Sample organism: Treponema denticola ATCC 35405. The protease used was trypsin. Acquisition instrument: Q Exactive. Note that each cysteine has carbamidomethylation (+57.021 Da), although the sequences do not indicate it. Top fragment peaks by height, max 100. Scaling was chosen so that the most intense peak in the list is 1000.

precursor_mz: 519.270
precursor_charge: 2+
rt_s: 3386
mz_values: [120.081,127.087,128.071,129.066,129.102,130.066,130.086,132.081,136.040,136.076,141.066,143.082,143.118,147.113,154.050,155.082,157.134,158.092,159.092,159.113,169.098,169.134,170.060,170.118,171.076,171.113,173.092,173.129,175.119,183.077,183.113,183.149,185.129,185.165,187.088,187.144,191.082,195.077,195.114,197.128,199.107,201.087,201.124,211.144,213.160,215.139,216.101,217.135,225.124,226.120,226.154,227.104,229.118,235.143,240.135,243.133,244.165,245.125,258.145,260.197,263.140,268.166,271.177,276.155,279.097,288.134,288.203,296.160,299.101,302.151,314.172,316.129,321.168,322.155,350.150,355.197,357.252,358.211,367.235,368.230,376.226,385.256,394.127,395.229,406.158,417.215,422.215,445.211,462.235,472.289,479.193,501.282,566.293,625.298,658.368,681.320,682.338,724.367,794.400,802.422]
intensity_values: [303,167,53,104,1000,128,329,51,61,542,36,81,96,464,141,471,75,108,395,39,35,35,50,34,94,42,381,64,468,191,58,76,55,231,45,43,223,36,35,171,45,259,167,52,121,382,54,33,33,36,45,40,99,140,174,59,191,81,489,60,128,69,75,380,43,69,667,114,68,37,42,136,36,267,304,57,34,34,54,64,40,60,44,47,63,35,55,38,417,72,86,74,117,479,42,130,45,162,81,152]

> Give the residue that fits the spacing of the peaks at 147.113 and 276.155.
gap=129.042; residue=glutamate (E); residue mass=129.043

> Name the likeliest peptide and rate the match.
EALVYWEK - 99%

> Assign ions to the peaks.
129.102 y1-H2O | 130.086 y1-NH3 | 136.076 Y immonium | 147.113 y1 | 159.092 W immonium | 173.092 a2 | 183.077 b2-H2O | 201.087 b2 | 258.145 y2-H2O | 276.155 y2 | 296.160 b3-H2O | 314.172 b3 | 376.226 internal-LVY | 395.229 b4-H2O | 445.211 y3-NH3 | 462.235 y3 | 479.193 internal-YWE | 625.298 y4 | 724.367 y5